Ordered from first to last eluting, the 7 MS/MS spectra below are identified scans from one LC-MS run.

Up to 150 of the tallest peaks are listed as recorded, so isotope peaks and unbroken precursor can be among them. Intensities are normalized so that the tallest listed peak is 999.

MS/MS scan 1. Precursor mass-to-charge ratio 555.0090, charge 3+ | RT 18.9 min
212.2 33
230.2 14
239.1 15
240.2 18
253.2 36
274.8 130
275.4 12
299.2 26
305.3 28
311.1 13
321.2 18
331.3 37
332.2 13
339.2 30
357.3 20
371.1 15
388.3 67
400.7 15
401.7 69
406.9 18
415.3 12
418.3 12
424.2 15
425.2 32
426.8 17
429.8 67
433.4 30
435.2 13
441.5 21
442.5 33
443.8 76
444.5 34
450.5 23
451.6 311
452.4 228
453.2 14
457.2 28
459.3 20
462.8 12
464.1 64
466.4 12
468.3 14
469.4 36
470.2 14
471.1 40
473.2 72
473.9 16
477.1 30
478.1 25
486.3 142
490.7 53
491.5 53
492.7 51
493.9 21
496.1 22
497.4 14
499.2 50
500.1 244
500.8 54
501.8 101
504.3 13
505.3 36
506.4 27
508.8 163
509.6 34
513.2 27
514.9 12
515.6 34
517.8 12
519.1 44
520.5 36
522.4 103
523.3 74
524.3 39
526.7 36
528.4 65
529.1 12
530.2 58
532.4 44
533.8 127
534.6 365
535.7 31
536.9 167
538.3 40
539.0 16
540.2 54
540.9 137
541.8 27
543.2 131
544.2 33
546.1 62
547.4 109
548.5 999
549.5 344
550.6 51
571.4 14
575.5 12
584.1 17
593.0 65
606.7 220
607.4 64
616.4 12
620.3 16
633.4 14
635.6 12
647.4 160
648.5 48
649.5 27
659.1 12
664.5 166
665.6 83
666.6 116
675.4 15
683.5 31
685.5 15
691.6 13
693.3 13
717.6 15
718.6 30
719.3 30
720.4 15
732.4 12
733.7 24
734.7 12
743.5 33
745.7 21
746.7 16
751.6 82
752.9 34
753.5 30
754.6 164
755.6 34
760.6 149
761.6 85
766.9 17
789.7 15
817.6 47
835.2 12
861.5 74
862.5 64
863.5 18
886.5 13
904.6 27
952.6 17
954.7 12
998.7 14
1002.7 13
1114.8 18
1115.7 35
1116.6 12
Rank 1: (tmtpro)-EDVLPTRPK(tmtpro), probability 0.90
Elemental formula: C62[13C]14H129N15[15N]4O21
Cleavages seen: 3 of 8
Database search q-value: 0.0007
Peak assignments:
mz,ion
451.6,y1+
548.5,y2+
274.8,y2++
508.8,y6++
1115.7,b7+
606.7,y8-H2O++ or b8++
1116.6,b7+ 13C

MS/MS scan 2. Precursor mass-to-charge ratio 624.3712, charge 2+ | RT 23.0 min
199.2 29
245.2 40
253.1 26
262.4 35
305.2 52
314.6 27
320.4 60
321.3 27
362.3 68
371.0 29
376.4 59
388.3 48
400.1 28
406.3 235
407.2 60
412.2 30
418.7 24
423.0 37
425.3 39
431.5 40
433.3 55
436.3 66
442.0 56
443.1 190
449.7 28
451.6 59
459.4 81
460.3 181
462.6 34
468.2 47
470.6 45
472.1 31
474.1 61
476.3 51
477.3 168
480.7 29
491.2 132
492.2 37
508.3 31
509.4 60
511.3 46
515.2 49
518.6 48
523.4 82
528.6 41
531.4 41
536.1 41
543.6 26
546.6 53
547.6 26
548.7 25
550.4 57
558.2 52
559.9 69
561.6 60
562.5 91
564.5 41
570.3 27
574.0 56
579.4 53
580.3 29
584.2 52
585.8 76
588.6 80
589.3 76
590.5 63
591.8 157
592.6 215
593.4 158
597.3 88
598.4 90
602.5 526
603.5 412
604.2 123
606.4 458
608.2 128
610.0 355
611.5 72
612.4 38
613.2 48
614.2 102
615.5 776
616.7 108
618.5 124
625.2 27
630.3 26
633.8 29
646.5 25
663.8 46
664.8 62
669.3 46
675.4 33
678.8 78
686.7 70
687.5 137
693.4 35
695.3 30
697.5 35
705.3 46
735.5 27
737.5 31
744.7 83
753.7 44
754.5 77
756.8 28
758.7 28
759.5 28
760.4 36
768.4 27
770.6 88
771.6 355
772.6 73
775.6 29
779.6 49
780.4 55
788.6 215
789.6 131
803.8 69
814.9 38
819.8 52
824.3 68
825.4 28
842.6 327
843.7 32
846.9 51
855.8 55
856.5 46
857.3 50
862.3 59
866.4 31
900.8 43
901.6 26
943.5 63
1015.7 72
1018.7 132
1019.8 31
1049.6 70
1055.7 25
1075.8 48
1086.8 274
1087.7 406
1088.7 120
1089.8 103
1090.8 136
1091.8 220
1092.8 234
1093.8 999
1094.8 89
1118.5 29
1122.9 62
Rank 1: (tmtpro)-TAPLTPTSR, probability 0.95
Elemental formula: C48[13C]7H95N13[15N]2O17
Cleavages seen: 4 of 8
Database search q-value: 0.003
Peak assignments:
mz,ion
460.3,y4+
771.6,y7+
842.6,y8+
406.3,b1+
477.3,b2+
687.5,b4+
788.6,b5+
245.2,y2-NH3+
754.5,y7-NH3+
459.4,b2-H2O+
770.6,b5-H2O+
1055.7,b8-H2O+
615.5,precursor-H2O++
407.2,b1+ 13C
772.6,y7+ 13C
789.6,b5+ 13C
843.7,y8+ 13C

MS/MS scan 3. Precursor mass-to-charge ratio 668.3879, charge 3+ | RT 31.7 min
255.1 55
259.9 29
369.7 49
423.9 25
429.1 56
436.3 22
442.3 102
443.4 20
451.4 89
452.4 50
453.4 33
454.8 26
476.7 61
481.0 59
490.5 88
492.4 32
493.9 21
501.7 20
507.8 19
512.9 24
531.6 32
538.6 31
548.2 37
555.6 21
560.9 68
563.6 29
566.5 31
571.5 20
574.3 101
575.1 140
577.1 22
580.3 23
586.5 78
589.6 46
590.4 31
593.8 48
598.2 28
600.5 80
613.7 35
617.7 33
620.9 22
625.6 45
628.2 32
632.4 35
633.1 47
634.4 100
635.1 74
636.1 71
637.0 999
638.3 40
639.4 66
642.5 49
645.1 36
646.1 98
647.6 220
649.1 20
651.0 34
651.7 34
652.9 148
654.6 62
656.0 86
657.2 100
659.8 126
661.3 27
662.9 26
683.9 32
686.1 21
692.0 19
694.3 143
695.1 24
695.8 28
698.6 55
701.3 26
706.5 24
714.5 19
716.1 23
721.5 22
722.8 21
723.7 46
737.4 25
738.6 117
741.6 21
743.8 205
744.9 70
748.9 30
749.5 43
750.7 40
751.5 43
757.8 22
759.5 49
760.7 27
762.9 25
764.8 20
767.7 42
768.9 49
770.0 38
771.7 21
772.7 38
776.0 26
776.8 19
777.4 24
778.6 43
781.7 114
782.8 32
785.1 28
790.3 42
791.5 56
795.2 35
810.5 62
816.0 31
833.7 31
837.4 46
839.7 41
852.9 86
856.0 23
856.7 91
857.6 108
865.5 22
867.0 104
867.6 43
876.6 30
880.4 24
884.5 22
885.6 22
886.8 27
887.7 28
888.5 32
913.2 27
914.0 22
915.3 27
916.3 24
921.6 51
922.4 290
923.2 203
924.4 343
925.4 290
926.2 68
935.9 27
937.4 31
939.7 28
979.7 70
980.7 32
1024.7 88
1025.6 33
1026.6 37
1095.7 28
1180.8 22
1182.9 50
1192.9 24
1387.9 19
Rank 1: (tmtpro)-GRVPPPAPAPSTEGLPR, probability 0.99
Elemental formula: C83[13C]7H148N24[15N]2O25
Cleavages seen: 9 of 16
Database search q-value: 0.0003
Peak assignments:
mz,ion
442.3,y4+
759.5,y7+
856.7,y8+
1024.7,y10+
1095.7,y11+
694.3,y14++
743.8,y15++
714.5,b4+
979.7,b7+
574.3,b9++
781.7,b13++
867.0,b15++
857.6,b15-H2O++
490.5,a2+ or b7++
443.4,y4+ 13C
980.7,b7+ 13C
1025.6,y10+ 13C

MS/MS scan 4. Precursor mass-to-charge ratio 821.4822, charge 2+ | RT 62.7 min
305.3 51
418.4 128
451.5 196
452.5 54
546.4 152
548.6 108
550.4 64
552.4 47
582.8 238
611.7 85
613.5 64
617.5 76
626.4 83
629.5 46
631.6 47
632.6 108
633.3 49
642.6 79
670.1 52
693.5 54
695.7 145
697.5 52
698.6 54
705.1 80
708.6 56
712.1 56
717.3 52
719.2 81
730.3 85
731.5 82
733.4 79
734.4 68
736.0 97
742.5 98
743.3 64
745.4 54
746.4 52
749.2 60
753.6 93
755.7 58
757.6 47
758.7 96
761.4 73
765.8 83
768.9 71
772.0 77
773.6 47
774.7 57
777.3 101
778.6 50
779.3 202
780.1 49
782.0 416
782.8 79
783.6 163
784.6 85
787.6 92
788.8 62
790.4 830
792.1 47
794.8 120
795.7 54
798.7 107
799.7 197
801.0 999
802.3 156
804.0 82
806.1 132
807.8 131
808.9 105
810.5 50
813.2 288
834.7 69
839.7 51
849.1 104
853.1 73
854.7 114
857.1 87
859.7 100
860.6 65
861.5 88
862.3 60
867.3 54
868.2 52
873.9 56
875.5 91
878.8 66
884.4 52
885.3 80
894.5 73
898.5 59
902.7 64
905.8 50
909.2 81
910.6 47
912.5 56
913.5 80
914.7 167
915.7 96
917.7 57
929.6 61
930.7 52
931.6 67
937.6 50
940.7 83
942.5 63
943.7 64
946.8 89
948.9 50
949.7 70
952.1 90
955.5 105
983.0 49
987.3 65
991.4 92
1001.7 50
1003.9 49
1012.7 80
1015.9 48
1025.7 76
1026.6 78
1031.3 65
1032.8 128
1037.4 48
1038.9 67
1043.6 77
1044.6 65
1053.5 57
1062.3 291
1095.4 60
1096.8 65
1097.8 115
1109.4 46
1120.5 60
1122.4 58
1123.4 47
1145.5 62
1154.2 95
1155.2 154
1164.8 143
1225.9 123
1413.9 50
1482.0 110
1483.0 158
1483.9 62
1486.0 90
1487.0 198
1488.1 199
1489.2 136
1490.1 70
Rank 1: (tmtpro)-LQALEATC(cam)K(tmtpro), probability 0.90
Elemental formula: C59[13C]14H126N14[15N]4O21S
Cleavages seen: 5 of 8
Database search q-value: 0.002
Peak assignments:
mz,ion
451.5,y1+
783.6,y4+
1025.7,y6+
1096.8,y7+
418.4,b1+
546.4,b2+
617.5,b3+
859.7,b5+
894.5,y5-H2O+
452.5,y1+ 13C
784.6,y4+ 13C
860.6,b5+ 13C

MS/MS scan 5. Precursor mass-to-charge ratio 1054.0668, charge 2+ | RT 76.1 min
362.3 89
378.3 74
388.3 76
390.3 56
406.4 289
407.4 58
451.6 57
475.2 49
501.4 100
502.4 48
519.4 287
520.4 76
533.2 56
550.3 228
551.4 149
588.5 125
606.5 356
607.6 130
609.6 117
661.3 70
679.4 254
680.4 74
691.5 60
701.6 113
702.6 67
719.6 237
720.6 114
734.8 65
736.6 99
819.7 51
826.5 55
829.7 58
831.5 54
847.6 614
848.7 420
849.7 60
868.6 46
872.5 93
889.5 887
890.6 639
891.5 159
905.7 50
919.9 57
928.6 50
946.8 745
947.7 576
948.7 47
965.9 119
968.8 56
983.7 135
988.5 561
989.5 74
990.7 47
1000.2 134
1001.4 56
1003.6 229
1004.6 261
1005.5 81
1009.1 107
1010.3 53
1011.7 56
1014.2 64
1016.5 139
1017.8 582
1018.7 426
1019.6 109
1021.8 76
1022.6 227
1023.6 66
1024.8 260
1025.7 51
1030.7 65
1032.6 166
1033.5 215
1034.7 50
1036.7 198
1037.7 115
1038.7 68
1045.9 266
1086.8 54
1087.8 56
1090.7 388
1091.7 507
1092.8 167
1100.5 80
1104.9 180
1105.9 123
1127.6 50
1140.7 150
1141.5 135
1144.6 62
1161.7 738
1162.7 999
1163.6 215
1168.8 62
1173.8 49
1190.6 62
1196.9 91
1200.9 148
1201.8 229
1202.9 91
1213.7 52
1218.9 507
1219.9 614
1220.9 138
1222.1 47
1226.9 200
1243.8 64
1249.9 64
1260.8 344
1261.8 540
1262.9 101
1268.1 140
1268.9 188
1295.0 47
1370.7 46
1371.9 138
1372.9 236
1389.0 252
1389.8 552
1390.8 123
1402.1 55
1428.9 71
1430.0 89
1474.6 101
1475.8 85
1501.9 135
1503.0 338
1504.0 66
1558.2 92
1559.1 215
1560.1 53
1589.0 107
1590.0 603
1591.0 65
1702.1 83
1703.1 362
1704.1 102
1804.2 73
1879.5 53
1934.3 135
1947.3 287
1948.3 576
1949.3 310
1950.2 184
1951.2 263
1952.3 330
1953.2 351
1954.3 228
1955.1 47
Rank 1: (tmtpro)-TLSLQVASNPIEC(cam)SQR, probability 0.99
Elemental formula: C82[13C]7H152N24[15N]2O30S
Cleavages seen: 12 of 15
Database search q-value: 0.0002
Peak assignments:
mz,ion
390.3,y3+
550.3,y4+
679.4,y5+
889.5,y7+
1003.6,y8+
1090.7,y9+
1161.7,y10+
1260.8,y11+
1501.9,y13+
1589.0,y14+
1702.1,y15+
406.4,b1+
519.4,b2+
606.5,b3+
719.6,b4+
847.6,b5+
946.8,b6+
1017.8,b7+
1104.9,b8+
1218.9,b9+
1428.9,b11+
661.3,y5-H2O+
1144.6,y10-NH3+
1243.8,y11-NH3+
1370.7,y12-H2O+
501.4,b2-H2O+
588.5,b3-H2O+
701.6,b4-H2O+
829.7,b5-H2O+
1086.8,b8-H2O+
1087.8,b8-NH3+
1200.9,b9-H2O+
1201.8,b9-NH3+
819.7,a5+
407.4,b1+ 13C
520.4,b2+ 13C
607.6,b3+ 13C
680.4,y5+ 13C
720.6,b4+ 13C
848.7,b5+ 13C
890.6,y7+ 13C
947.7,b6+ 13C
1018.7,b7+ 13C
1105.9,b8+ 13C
1202.9,b9-NH3+ 13C

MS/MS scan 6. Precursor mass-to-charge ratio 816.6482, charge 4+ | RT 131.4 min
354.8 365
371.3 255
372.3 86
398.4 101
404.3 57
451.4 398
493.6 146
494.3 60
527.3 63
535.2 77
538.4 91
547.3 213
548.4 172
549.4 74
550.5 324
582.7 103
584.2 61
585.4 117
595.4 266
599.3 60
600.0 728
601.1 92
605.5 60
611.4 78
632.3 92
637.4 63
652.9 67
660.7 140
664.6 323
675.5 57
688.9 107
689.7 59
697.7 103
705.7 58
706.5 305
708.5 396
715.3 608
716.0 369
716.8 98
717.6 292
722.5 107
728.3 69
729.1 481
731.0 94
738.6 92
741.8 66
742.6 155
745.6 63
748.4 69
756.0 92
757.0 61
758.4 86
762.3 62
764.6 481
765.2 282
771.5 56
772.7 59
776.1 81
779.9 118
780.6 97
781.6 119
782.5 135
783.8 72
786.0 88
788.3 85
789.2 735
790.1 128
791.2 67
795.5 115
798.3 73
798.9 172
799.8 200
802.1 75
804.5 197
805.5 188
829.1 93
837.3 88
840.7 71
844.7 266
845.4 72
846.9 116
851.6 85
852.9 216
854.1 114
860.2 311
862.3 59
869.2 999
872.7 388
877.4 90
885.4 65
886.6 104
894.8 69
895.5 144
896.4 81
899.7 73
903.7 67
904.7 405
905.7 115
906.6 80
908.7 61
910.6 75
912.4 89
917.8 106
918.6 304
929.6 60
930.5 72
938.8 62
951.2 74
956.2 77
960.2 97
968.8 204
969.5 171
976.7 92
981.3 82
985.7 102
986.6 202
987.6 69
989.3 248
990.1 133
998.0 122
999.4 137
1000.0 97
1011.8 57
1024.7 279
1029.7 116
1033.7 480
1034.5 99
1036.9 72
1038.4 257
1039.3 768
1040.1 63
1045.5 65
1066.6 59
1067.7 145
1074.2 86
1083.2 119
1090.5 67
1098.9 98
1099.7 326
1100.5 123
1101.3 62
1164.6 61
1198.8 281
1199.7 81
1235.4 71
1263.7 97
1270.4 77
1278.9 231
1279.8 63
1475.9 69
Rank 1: (tmtpro)-YAQDFGLVEEAC(cam)FPYTGTDSPC(cam)K(tmtpro), probability 0.99
Elemental formula: C133[13C]14H217N29[15N]4O46S2
Cleavages seen: 15 of 22
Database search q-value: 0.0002
Peak assignments:
mz,ion
451.4,y1+
611.4,y2+
708.5,y3+
354.8,y3++
795.5,y4+
398.4,y4++
910.6,y5+
715.3,y10++
789.2,y11++
869.2,y12++
904.7,y13++
1033.7,y15++
1083.2,y16++
782.5,b4+
929.6,b5+
986.6,b6+
1099.7,b7+
1198.8,b8+
764.6,b11++
844.7,b12++
1098.9,b16++
1278.9,b20++
1039.3,b15-H2O++
987.6,b6+ 13C
1100.5,b7+ 13C
1199.7,b8+ 13C

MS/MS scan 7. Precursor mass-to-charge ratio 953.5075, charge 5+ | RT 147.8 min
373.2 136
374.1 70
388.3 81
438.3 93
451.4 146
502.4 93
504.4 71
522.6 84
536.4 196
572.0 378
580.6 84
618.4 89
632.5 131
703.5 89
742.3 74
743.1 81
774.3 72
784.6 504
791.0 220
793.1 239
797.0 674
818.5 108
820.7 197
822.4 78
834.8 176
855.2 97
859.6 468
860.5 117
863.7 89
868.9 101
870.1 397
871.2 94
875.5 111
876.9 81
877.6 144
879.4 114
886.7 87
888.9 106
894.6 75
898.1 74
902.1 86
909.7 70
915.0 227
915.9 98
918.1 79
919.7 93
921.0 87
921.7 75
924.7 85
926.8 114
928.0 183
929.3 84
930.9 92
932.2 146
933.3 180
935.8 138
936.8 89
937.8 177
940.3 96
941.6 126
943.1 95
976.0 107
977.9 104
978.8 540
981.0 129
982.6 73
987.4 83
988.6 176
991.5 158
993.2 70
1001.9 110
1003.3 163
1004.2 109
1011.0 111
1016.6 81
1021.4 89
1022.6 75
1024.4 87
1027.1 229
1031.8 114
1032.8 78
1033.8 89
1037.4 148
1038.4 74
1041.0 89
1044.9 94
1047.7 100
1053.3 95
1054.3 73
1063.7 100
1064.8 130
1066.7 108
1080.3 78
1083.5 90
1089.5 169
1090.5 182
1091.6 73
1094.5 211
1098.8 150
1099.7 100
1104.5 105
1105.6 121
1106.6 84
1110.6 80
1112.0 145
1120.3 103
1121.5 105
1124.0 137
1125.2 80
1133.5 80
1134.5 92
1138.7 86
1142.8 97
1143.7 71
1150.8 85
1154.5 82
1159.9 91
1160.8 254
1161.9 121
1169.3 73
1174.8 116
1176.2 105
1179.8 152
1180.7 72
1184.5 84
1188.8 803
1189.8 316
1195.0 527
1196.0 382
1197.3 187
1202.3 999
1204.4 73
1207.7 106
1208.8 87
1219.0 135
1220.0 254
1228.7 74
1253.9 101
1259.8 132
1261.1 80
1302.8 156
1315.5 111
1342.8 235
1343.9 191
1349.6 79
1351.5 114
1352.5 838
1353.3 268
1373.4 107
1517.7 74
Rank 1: (tmtpro)-VTIQELTAPLLTTAQAK(tmtpro)PGETQEEETNSGEEPFIETPR, probability 0.90
Elemental formula: C195[13C]14H338N48[15N]4O73
Cleavages seen: 10 of 37
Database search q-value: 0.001
Peak assignments:
mz,ion
373.2,y3+
502.4,y4+
859.6,y7+
1174.8,y10+
1188.8,y21++
1202.3,y30+++
618.4,b3+
875.5,b5+
1089.5,b7+
1160.8,b8+
978.8,b16++
1195.0,b17++
988.6,y8+ or b6+
860.5,y7+ 13C
1161.9,b8+ 13C

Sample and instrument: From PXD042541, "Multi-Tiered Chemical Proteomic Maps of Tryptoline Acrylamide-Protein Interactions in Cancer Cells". The sample analysed here came from Homo sapiens. Experimental condition: strain: Ramos; material: cells. The proteins had been digested by trypsin. Peptides were fragmented with CID. MS2 resolution: low (0.5 m/z tolerance).